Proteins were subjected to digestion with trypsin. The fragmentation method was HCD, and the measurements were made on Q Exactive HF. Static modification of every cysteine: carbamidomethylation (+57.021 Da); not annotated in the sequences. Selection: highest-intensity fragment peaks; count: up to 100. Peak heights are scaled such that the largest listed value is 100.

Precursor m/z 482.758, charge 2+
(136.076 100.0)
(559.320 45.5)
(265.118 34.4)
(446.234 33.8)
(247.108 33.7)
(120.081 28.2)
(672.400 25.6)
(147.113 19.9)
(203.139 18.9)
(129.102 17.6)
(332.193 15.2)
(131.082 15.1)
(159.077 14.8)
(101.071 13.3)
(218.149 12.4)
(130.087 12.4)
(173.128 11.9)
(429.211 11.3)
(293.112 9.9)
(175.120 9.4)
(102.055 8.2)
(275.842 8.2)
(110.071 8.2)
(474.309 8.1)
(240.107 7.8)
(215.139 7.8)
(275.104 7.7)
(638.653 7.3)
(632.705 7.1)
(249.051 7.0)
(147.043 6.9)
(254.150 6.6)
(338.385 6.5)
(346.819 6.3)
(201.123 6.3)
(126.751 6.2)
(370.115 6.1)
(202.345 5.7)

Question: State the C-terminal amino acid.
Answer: K = lysine.

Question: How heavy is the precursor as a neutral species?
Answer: Mass (neutral) 963.501 Da, computed as (m/z − 1.00728) × 2.

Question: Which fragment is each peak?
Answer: y1+ (147.113), y2+ (218.149), y3+ (332.193), y4+ (446.234), y5+ (559.320), y6+ (672.400), b2+ (293.112), y1-H2O+ (129.102), y1-NH3+ (130.087), y2-NH3+ (201.123), y4-NH3+ (429.211), b2-H2O+ (275.104), a1+ (102.055), a2+ (265.118), Imm-Y (136.076)

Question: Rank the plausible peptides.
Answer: EYILNNAK (99%)

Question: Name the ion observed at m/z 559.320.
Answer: m/z 559.320 is identified as y5+, representing the last 5 residues (LNNAK), charge 1+.

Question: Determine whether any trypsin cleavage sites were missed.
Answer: Missed sites: 0.

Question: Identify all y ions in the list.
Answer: y1, y2, y3, y4, y5 and y6.